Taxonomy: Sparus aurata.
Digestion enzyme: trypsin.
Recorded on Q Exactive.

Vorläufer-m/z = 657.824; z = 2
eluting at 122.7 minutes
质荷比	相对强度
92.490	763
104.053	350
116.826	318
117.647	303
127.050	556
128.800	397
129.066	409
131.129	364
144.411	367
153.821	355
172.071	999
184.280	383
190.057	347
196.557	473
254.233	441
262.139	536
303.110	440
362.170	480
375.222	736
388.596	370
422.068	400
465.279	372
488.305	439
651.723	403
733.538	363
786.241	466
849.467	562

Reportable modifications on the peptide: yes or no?
Modifications to report: none.

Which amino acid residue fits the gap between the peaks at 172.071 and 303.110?
The match is methionine (M): gap 131.039, residue mass 131.040.

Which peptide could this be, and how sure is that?
1. GNMYVFDIIDK, probability 99%

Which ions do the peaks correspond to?
ion	m/z
Imm-M	104.05
b2+	172.07
y2+	262.14
b3+	303.11
internal VFD	362.17
y3+	375.22
y4+	488.31
y7+	849.47

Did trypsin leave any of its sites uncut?
None.

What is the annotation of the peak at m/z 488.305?
Peak m/z 488.305 -> y4+: the last 4 residues (IIDK), charge 1+.

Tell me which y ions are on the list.
y2, y3, y4 and y7.